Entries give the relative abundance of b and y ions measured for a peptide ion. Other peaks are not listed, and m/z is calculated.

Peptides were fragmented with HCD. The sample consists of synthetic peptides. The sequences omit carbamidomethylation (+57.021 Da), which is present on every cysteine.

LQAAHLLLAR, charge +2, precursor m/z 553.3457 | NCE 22
  175.12;140 [y1]
  242.15;999 [b2]
  246.16;140 [y2]
  313.19;470 [b3]
  359.24;170 [y3]
  361.74;110 [y6²⁺]
  384.22;210 [b4]
  397.26;100 [y7²⁺]
  432.77;789 [y8²⁺]
  472.32;250 [y4]
  496.80;529 [y9²⁺]
  521.28;210 [b5]
  585.41;330 [y5]
  634.37;160 [b6]
  722.47;480 [y6]
  747.45;100 [b7]
  793.50;290 [y7]
  860.54;60 [b8]
  864.54;979 [y8]
  931.57;70 [b9]
  992.60;10 [y9]

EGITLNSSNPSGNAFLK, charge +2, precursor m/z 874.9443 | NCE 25
  147.11;90 [y1]
  187.07;80 [b2]
  260.20;100 [y2]
  300.16;100 [b3]
  401.20;170 [b4]
  407.27;110 [y3]
  478.30;60 [y4]
  514.29;110 [b5]
  592.35;30 [y5]
  618.30;50 [y12²⁺]
  628.33;60 [b6]
  649.37;110 [y6]
  674.85;50 [y13²⁺]
  715.36;40 [b7]
  725.37;140 [y14²⁺]
  736.40;40 [y7]
  781.91;20 [y15²⁺]
  802.39;20 [b8]
  833.45;999 [y8]
  916.44;90 [b9]
  947.49;280 [y9]
  1034.53;360 [y10]
  1121.56;539 [y11]
  1235.60;869 [y12]
  1342.62;30 [b14]
  1348.69;260 [y13]
  1449.73;190 [y14]
  1489.69;20 [b15]
  1602.78;30 [b16]

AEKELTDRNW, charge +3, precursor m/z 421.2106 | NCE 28
  201.09;190 [b2]
  205.10;90 [y1]
  286.16;10 [b5²⁺]
  295.64;10 [y4²⁺]
  319.14;20 [y2]
  329.18;70 [b3]
  336.68;50 [b6²⁺]
  346.16;40 [y5²⁺]
  394.20;40 [b7²⁺]
  458.22;300 [b4]
  475.24;260 [y3]
  529.27;170 [b9²⁺]
  531.27;390 [y8²⁺]
  571.31;180 [b5]
  590.27;999 [y4]
  595.79;240 [y9²⁺]
  672.36;10 [b6]
  691.32;629 [y5]
  787.38;40 [b7]
  804.40;190 [y6]
  933.44;210 [y7]

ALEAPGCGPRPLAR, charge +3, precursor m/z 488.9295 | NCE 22
  185.13;360 [b2]
  314.17;150 [b3]
  385.21;80 [b4]
  492.26;30 [y9²⁺]
  540.79;889 [y10²⁺]
  576.31;500 [y11²⁺]
  640.83;999 [y12²⁺]

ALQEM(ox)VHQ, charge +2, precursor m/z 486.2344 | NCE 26
  185.13;539 [b2]
  284.14;120 [y2]
  313.19;190 [b3]
  383.20;180 [y3]
  394.17;490 [y6²⁺]
  450.72;290 [y7²⁺]
  530.24;180 [y4]
  659.28;719 [y5]
  787.34;999 [y6]

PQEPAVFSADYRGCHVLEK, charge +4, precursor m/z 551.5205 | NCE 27
  147.11;40 [y1]
  226.12;100 [b2]
  276.16;30 [y2]
  355.16;340 [b3]
  387.87;20 [y9³⁺]
  389.24;60 [y3]
  449.89;20 [y11³⁺]
  452.21;70 [b4]
  478.90;120 [y12³⁺]
  488.31;30 [y4]
  523.25;669 [b5]
  527.92;210 [y13³⁺]
  572.59;10 [b15³⁺]
  581.30;270 [y9²⁺]
  616.97;30 [y16³⁺]
  622.32;589 [b6]
  625.37;20 [y5]
  638.81;160 [y10²⁺]
  674.33;350 [y11²⁺]
  709.84;20 [b13²⁺]
  717.84;999 [y12²⁺]
  769.39;50 [b7]
  791.38;769 [y13²⁺]
  840.91;80 [y14²⁺]
  842.42;10 [y7]
  876.43;20 [y15²⁺]
  924.96;10 [y16²⁺]

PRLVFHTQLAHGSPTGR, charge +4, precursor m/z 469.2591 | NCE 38
  175.12;989 [y1]
  215.62;230 [y4²⁺]
  232.14;190 [y2]
  254.16;230 [b2]
  333.19;300 [y3]
  356.18;220 [y7²⁺]
  367.25;90 [b3]
  375.72;110 [b6²⁺]
  426.25;230 [b7²⁺]
  430.24;999 [y4]
  466.31;350 [b4]
  482.27;220 [b13³⁺]
  490.28;569 [b8²⁺]
  517.27;310 [y5]
  546.82;340 [b9²⁺]
  574.29;809 [y6]
  582.34;210 [b10²⁺]
  613.38;490 [b5]
  711.35;240 [y7]
  750.44;80 [b6]
  782.39;110 [y8]

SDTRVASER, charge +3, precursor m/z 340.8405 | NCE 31
  175.12;490 [y1]
  203.07;60 [b2]
  230.61;20 [b4²⁺]
  304.16;30 [y2]
  359.20;130 [y6²⁺]
  391.19;180 [y3]
  409.73;999 [y7²⁺]
  460.22;60 [b4]
  462.23;200 [y4]
  467.24;380 [y8²⁺]
  561.30;150 [y5]
  630.32;20 [b6]

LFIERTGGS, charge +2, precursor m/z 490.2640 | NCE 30
  106.05;40 [y1]
  163.07;10 [y2]
  261.16;300 [b2]
  360.19;60 [y7²⁺]
  374.24;10 [b3]
  433.72;30 [y8²⁺]
  477.24;80 [y5]
  503.29;20 [b4]
  606.28;350 [y6]
  659.39;10 [b5]
  719.37;999 [y7]
  817.46;10 [b7]
  866.44;240 [y8]
  874.48;10 [b8]

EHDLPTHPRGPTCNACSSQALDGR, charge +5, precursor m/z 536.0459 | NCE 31
  175.12;68 [y1]
  230.63;51 [y4²⁺]
  232.14;796 [y2]
  266.15;51 [y5²⁺]
  267.11;220 [b2]
  347.17;508 [y3]
  382.14;119 [b3]
  415.69;51 [b7²⁺]
  460.25;660 [y4]
  495.22;119 [b4]
  500.23;51 [b13³⁺]
  531.29;999 [y5]
  538.25;525 [b14³⁺]
  561.93;372 [b15³⁺]
  615.27;51 [b16³⁺]
  659.35;356 [y6]
  669.83;51 [b12²⁺]
  693.32;51 [b6]
  715.98;34 [b19³⁺]
  746.38;119 [y7]
  749.85;102 [b13²⁺]
  806.87;169 [b14²⁺]
  830.38;68 [b7]
  842.39;220 [b15²⁺]
  922.40;68 [b16²⁺]

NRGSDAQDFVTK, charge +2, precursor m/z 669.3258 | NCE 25
  147.11;280 [y1]
  248.16;999 [y2]
  271.15;100 [b2]
  347.23;160 [y3]
  365.17;20 [b7²⁺]
  415.20;20 [b4]
  422.68;190 [b8²⁺]
  494.30;699 [y4]
  496.22;220 [b9²⁺]
  530.23;589 [b5]
  545.75;140 [b10²⁺]
  596.27;290 [b11²⁺]
  601.27;60 [b6]
  609.32;70 [y5]
  612.30;20 [y11²⁺]
  729.33;100 [b7]
  737.38;20 [y6]
  808.42;390 [y7]
  844.35;859 [b8]
  923.45;20 [y8]
  991.42;320 [b9]
  1067.50;110 [y10]
  1090.49;699 [b10]
  1191.54;240 [b11]

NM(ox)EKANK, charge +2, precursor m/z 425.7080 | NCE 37
  147.11;999 [y1]
  261.16;659 [y2]
  262.09;390 [b2]
  332.19;939 [y3]
  368.69;180 [y6²⁺]
  391.13;130 [b3]
  460.29;400 [y4]
  519.22;30 [b4]
  589.33;460 [y5]
  590.26;70 [b5]
  736.37;200 [y6]